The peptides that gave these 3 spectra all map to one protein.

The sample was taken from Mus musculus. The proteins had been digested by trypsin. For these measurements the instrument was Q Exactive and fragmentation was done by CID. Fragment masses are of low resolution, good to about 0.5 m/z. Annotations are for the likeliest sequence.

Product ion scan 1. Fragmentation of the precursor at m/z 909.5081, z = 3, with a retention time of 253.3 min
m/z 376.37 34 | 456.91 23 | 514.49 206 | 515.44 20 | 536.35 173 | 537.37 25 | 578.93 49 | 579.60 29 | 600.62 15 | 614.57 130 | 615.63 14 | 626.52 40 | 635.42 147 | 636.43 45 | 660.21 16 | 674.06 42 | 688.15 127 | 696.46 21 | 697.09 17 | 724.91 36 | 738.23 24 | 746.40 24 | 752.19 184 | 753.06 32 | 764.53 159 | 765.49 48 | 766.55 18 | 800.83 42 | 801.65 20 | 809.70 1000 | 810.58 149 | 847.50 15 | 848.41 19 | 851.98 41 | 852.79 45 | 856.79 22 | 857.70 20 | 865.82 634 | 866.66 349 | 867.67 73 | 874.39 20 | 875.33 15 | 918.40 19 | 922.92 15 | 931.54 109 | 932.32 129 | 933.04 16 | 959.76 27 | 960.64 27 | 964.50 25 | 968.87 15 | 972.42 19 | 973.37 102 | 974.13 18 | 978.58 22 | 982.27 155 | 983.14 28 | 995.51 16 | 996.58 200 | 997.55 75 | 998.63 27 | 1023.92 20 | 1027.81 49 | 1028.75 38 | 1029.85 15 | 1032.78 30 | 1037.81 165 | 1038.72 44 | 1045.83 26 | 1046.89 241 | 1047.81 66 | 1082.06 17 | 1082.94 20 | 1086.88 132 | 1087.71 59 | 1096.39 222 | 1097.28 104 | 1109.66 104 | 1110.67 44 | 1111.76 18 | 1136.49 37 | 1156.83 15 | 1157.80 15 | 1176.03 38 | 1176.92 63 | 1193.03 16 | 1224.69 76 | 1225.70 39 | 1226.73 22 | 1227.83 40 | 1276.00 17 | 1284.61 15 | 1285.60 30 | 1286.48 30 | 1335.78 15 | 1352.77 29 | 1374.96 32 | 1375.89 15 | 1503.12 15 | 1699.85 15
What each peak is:
- 376.37: y_1
- 456.91: b_4(2+)
- 514.49: b_5(2+)
- 536.35: y_2
- 537.37: y_2 iso1
- 578.93: b_6(2+)
- 614.57: b_7(2+)
- 635.42: y_3
- 636.43: y_3 iso1
- 688.15: b_8(2+)
- 746.40: y_4-18
- 752.19: b_9(2+)
- 764.53: y_4
- 765.49: y_4 iso1
- 809.70: b_10(2+)
- 865.82: b_11(2+)
- 931.54: b_12(2+)
- 973.37: b_13-18(2+)
- 978.58: y_6-18
- 982.27: b_13(2+)
- 996.58: y_6
- 997.55: y_6 iso1
- 1027.81: b_5
- 1028.75: b_5 iso1
- 1037.81: b_14-18(2+)
- 1046.89: b_14(2+)
- 1096.39: b_15(2+)
- 1109.66: y_7
- 1110.67: y_7 iso1
- 1156.83: b_6
- 1224.69: y_8
- 1225.70: y_8 iso1
- 1227.83: b_7
- 1352.77: y_9
- 1374.96: b_8
- 1375.89: b_8 iso1
- 1699.85: y_12
Interpretation: (tmt)-LK(tmt)LVDEAFQDLMTEVC(cam)K(tmt) [0.99]

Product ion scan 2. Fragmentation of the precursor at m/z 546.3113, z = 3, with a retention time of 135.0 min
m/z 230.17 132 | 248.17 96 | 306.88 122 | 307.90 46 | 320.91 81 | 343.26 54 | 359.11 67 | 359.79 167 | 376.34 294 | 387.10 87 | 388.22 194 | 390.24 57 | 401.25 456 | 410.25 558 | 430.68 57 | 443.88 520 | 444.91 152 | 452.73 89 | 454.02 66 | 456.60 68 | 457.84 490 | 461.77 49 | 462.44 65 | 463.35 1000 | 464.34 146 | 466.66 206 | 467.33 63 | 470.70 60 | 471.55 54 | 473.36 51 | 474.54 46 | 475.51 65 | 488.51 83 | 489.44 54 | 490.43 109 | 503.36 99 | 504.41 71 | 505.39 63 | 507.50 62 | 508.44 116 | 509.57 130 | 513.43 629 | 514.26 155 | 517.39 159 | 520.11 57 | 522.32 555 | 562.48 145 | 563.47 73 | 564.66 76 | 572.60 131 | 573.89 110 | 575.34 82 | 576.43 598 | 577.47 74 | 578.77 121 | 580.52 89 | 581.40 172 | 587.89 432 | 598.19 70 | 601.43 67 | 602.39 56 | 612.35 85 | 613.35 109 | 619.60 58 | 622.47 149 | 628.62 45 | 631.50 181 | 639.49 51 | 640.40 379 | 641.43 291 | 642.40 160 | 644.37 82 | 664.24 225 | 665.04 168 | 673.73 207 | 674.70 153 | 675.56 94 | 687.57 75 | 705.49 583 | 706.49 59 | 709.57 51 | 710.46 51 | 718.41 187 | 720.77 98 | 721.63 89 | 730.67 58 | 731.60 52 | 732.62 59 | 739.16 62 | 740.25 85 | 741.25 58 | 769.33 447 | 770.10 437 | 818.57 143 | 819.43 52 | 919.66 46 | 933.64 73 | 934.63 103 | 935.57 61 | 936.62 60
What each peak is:
- 359.79: b_4(2+)
- 376.34: y_1
- 410.25: b_5(2+) or y_5(2+)
- 457.84: b_6-18(2+)
- 463.35: y_2
- 464.34: y_2 iso1
- 522.32: b_7-18(2+)
- 576.43: y_3
- 577.47: y_3 iso1
- 581.40: b_3
- 587.89: b_8(2+)
- 631.50: b_9(2+)
- 705.49: y_4
- 706.49: y_4 iso1
- 718.41: b_4
- 818.57: y_5
- 919.66: y_6
Interpretation: (tmt)-YGMHTLEISK(tmt) [0.99]

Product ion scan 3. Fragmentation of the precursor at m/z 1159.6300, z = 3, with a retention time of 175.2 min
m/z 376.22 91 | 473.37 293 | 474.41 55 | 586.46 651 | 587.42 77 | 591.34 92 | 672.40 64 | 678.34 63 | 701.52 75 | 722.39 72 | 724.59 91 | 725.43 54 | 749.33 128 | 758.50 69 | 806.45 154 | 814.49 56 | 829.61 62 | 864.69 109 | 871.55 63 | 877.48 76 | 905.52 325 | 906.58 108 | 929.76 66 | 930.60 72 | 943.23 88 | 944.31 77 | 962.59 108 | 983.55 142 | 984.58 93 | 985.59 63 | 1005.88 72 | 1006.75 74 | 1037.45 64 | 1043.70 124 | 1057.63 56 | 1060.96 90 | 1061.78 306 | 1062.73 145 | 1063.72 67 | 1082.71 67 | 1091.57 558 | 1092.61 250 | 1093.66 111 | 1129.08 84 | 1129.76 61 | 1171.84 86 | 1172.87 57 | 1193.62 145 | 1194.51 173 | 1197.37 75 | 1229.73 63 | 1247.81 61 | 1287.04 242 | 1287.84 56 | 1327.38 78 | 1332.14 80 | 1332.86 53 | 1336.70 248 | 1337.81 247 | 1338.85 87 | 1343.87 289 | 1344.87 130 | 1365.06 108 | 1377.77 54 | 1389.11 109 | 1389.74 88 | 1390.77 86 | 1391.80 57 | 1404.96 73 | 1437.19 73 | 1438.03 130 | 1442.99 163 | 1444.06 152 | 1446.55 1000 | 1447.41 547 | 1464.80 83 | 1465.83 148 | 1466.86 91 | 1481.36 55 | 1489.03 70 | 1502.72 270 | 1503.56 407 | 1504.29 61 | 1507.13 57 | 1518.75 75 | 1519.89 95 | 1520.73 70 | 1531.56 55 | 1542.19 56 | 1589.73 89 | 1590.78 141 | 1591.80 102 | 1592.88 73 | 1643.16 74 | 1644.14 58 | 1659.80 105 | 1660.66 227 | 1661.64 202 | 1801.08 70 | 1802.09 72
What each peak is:
- 376.22: y_1
- 473.37: y_2
- 474.41: y_2 iso1
- 586.46: y_3
- 587.42: y_3 iso1
- 591.34: b_3
- 678.34: b_4
- 701.52: y_4
- 749.33: b_5
- 806.45: b_6
- 814.49: y_5
- 877.48: a_7
- 905.52: b_7
- 906.58: b_7 iso1
- 962.59: b_8
- 1037.45: y_15(2+)
- 1091.57: b_9
- 1092.61: b_9 iso1
- 1171.84: y_6
- 1172.87: y_6 iso1
- 1193.62: y_18(2+)
- 1287.04: y_20(2+) or y_7
- 1327.38: y_21-18(2+)
- 1332.14: b_22(2+)
- 1336.70: y_21(2+)
- 1343.87: y_8
- 1344.87: y_8 iso1
- 1365.06: y_22(2+)
- 1389.11: b_23(2+)
- 1442.99: y_9
- 1446.55: b_24(2+)
- 1502.72: b_25(2+)
- 1589.73: b_14-17
- 1643.16: y_11
- 1644.14: y_11 iso1
Interpretation: (tmt)-C(cam)SNSAGVGEPSETTEVTVVGDK(tmt)LDIPK(tmt) [0.90]

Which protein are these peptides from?
Myomesin-1 (Myom1, Q62234).